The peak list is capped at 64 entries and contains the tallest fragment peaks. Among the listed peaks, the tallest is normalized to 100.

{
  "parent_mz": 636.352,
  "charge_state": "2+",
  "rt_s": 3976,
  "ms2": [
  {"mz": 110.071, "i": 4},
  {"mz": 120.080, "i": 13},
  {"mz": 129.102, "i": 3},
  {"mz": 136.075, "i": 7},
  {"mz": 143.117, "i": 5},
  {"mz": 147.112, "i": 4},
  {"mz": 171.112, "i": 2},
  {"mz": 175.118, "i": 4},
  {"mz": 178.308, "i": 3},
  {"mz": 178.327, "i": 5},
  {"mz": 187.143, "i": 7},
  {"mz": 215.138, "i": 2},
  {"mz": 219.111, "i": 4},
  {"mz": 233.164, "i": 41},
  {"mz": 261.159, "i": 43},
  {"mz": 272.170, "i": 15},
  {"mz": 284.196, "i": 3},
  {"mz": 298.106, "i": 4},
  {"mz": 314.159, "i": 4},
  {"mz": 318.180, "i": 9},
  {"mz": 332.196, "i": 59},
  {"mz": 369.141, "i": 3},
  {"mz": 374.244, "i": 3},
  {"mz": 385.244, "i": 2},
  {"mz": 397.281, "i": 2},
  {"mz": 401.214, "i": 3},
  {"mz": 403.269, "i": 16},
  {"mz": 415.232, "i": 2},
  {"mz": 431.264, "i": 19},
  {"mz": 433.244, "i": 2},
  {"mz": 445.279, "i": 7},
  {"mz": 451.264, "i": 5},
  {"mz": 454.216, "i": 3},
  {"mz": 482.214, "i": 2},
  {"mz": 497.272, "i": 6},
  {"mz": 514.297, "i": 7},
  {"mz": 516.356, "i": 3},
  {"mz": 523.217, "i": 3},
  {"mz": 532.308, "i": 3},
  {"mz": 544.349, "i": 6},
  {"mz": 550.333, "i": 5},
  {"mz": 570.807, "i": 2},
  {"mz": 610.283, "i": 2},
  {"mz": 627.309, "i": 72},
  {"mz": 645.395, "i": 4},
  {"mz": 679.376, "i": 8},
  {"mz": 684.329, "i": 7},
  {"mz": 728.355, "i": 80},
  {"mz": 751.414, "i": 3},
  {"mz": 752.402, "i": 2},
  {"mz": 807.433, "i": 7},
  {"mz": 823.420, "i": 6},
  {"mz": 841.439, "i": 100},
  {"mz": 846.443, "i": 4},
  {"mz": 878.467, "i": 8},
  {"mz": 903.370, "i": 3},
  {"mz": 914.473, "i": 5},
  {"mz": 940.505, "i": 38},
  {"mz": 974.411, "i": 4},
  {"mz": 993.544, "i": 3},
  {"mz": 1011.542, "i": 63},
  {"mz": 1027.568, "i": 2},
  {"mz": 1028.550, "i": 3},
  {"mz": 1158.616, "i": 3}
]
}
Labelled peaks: y1 175.118; y2 272.170; y3 401.214; y5 627.309; y5^2 314.159; y6 728.355; y7 841.439; y8 940.505; y9 1011.542; y10 1158.616; b2 261.159; b3 332.196; b4 431.264; b5 544.349; b6 645.395; y5-NH3 610.283; y7-H2O 823.420; y9-H2O 993.544; y9-H2O^2 497.272; y10-H2O^2 570.807; a2 233.164; a4 403.269; a5 516.356; internal AV-CO 143.117; internal AV 171.112; internal LT-CO 187.143; internal LT 215.138; internal FA 219.111; internal AVL 284.196; internal FAV 318.180; internal AVLT 385.244; imm F 120.080
Possible identities: {"LFAVLTPEEPR": "firm"}
Chemical formula: C59H94N14O17
Calculated mass: 1270.6921 Da
Backbone bonds with an ion: 9 of 10
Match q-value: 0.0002
Precursor neutral mass: 1270.689 Da
Stretches of unproven order: P7-E8

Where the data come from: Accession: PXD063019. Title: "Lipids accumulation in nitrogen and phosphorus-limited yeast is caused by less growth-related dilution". The study covers Yarrowia lipolytica and Rhodotorula toruloides. Recorded for this sample: strain: IFO0880; material: cells; method: label-free data-dependent acquisition, Orbitrap Fusion Lumos. Proteins were digested with trypsin. Fragmentation by HCD.